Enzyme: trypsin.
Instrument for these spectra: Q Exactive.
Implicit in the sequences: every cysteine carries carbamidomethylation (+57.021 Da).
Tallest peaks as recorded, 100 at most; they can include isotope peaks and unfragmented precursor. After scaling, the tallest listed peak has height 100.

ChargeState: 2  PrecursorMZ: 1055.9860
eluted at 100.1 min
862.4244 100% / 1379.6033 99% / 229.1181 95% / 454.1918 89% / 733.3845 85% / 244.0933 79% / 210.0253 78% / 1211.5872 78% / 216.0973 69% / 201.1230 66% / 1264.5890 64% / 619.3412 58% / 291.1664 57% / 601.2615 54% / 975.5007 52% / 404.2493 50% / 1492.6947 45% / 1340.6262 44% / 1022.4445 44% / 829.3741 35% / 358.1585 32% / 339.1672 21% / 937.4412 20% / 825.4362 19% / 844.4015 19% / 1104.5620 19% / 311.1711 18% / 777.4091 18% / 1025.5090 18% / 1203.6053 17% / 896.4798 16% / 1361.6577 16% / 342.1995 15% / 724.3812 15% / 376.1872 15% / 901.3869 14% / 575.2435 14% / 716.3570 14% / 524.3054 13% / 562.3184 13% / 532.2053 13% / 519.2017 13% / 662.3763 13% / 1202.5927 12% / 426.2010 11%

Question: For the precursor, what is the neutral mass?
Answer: First m/z − 1.00728, then × 2: 2109.957 Da.

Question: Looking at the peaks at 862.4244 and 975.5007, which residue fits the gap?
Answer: The gap comes to 113.0763. The residue that fits is leucine or isoleucine (L/I), residue mass 113.0841.

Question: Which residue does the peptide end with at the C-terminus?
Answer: The residue is lysine (K).

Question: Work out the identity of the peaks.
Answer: 201.1230 = a2 | 216.0973 = internal GGT | 229.1181 = b2 | 244.0933 = internal EN | 291.1664 = y3 | 339.1672 = b4-18 | 376.1872 = internal DFL | 404.2493 = y4 | 454.1918 = b5-18 | 532.2053 = internal CEIE | 562.3184 = y6 | 601.2615 = b6-18 | 619.3412 = y7 | 716.3570 = y8-17 | 733.3845 = y8 | 829.3741 = b8-18 | 862.4244 = y9 | 975.5007 = y10 | 1104.5620 = y11 | 1264.5890 = y12 | 1379.6033 = y13 | 1492.6947 = y14

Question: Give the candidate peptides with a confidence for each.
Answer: EVGADFLDCEIENGGTLGSK
Chance of being right: 0.99

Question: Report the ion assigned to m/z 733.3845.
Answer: The identity of the m/z 733.3845 peak is y8: the last 8 residues (NGGTLGSK), charge 1+.

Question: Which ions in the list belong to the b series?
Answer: b2.